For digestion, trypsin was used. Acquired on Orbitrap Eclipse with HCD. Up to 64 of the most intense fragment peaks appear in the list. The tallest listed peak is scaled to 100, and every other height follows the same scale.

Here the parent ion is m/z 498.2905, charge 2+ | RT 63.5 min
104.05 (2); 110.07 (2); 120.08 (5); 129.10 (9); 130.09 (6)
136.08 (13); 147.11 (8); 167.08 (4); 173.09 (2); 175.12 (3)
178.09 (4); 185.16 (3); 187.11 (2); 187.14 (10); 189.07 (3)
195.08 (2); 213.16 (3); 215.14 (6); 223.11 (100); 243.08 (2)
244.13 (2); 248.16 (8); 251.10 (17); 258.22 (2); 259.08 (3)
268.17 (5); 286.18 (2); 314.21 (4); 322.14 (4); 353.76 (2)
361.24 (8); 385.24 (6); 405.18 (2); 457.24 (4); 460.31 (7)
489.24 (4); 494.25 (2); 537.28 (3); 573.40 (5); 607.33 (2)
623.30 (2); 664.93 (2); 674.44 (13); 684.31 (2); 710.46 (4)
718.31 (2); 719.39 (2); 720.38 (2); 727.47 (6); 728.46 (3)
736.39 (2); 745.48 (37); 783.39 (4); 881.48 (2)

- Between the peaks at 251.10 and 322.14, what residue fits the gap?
  The distance between the peaks is 71.04, which fits the residue mass of alanine (A), 71.04.

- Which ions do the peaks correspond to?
  147.11 = y1 +K, 248.16 = y2 +T, 361.24 = y3 +L, 460.31 = y4 +V, 573.40 = y5 +I, 674.44 = y6 +T, 745.48 = y7 +A, 251.10 = b2 +SY, 322.14 = b3 +A, 129.10 = y1-H2O, 130.09 = y1-NH3, 727.47 = y7-H2O, 728.46 = y7-NH3, 405.18 = b4-H2O, 223.11 = a2, 173.09 = int. AT, 185.16 = int. IV-CO, 187.14 = int. TI-CO, 213.16 = int. IV, 215.14 = int. TI, 268.17 = int. ATI-H2O, 286.18 = int. ATI, 314.21 = int. TIV, 385.24 = int. ATIV, 136.08 = Y immonium

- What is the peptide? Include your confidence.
  SYATIVLTK, probability 0.99

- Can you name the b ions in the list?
  b2 and b3.

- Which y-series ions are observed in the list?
  y1, y2, y3, y4, y5, y6 and y7.

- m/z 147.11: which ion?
  m/z 147.11 is y1: the last residue (K), charge 1+.

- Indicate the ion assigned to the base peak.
  It is a2 at m/z 223.11: the first 2 residues (SY), charge 1+, minus CO.